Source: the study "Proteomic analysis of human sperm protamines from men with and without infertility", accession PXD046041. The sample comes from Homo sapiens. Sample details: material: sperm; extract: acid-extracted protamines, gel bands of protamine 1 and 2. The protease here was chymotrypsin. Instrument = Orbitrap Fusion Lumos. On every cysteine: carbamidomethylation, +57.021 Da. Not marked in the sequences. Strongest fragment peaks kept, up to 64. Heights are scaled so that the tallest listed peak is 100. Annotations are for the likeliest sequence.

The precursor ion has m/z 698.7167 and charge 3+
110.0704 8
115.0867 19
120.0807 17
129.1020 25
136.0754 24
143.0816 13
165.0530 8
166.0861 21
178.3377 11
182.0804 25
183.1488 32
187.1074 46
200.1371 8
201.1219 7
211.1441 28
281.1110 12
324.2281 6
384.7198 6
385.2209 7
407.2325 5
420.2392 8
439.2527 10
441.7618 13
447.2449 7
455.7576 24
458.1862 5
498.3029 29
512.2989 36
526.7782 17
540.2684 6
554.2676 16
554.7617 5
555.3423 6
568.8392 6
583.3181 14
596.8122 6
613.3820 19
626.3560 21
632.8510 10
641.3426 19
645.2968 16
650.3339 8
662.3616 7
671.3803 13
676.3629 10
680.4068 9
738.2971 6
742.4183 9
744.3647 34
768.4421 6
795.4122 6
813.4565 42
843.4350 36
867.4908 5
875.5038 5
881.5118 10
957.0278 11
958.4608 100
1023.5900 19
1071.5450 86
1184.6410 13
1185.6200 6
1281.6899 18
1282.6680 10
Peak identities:
182.0804 y1+ +Y
645.2968 y5+
744.3647 y6+ +V
843.4350 y7+ +V
958.4608 y8+ +D
1071.5450 y9+ +I
1184.6410 y10+ +I
1281.6899 y11+ +P
641.3426 y11++
143.0816 b2+ +AA
385.2209 b4+ +KN
671.3803 b7+ +KTG
742.4183 b8+ +A
813.4565 b9+ +A
407.2325 b9++
455.7576 b10++ +P
1023.5900 b11+ +I
512.2989 b11++
568.8392 b12++ +I
626.3560 b13++ +D
875.5038 b18++
957.0278 b19++ +Y
447.2449 b10-NH3++
115.0867 a2+
183.1488 internal PI-CO
200.1371 internal AK
211.1441 internal PI
324.2281 internal PII
439.2527 internal PIID
136.0754 Y immonium
Possible peptides:
1. AAKNKTGAAPIIDVVRSGYY: 0.99
Mods: none | Precursor mass error: +0.6 ppm | Intensity explained: 63% | Backbone bonds with an ion: 13 of 19 | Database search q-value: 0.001 | Source protein: Large ribosomal subunit protein uL15 (RPL27A, P46776) | Order not fixed by the main ion series: K3-N4, K5-G7, R16-G18